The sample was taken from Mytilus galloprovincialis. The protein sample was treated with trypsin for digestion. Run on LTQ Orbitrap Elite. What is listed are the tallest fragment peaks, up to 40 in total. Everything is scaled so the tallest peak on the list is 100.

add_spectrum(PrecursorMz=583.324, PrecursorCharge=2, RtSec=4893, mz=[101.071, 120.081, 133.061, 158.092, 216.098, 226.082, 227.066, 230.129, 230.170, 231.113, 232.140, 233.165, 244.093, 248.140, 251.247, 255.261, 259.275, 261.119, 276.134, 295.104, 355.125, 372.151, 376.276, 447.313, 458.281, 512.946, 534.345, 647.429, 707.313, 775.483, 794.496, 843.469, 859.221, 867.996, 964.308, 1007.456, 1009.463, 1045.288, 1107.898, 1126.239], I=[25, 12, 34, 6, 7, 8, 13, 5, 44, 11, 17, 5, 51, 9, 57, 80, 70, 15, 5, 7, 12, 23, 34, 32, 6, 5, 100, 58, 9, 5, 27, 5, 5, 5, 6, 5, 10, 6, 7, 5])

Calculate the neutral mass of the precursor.
With 1.00728 as the proton mass, (m/z − 1.00728) × 2 = 1164.633 Da.

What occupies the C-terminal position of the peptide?
Lysine (K).

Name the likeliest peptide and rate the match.
DQQFISAK[TMT6plex] (0.99)

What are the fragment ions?
y(3) 534.35; y(4) 647.43; b(2) 244.09; tag ion 230.17; y(1) 376.28; y(2) 447.31; y(5) 794.50; Q immonium 101.07; b(3) 372.15; b(2)-NH3 227.07; F immonium 120.08; b(3)-NH3 355.13; int. QF-CO 248.14; b(2)-H2O 226.08; a(2) 216.10; int. QF 276.13

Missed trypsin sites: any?
The peptide contains none.

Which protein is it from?
Radial spoke head protein 4A (MGAL_10B056313, A0A8B6FT60), residues 16 to 23.

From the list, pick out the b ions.
b2 and b3.